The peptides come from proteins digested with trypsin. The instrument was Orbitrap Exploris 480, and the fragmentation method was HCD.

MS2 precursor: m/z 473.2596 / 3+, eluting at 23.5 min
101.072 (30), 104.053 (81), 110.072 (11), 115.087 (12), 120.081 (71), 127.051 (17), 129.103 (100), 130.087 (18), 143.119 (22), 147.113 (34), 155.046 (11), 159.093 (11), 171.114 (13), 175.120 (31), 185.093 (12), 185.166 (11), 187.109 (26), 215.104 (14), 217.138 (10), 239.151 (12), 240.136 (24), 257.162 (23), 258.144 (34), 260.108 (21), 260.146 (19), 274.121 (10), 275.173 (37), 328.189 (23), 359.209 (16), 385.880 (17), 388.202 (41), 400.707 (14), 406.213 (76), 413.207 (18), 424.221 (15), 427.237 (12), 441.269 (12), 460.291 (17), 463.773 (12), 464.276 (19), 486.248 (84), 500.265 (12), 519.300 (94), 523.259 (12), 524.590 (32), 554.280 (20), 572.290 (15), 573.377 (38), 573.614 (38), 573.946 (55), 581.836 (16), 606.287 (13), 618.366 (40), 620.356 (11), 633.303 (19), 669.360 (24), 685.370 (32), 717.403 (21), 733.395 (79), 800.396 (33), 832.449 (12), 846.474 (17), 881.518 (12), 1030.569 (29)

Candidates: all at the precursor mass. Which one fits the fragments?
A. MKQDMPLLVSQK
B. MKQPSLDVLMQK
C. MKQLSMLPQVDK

Answer: B

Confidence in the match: 99%
What each peak is: {"129.103": "y1-H2O", "519.300": "y4", "104.053": "M immonium", "733.395": "y6", "406.213": "y3", "388.202": "b3", "618.366": "y5", "275.173": "y2", "258.144": "y2-NH3", "147.113": "y1", "800.396": "b7", "685.370": "b6", "101.072": "Q immonium", "1030.569": "y9", "187.109": "int DV-CO", "257.162": "y2-H2O", "328.189": "int LDV", "260.108": "int MQ", "554.280": "b5-H2O", "260.146": "b2", "413.207": "int PSLD", "130.087": "y1-NH3", "846.474": "y7", "572.290": "b5", "400.707": "b7^2+", "215.104": "int DV", "185.093": "int PS"}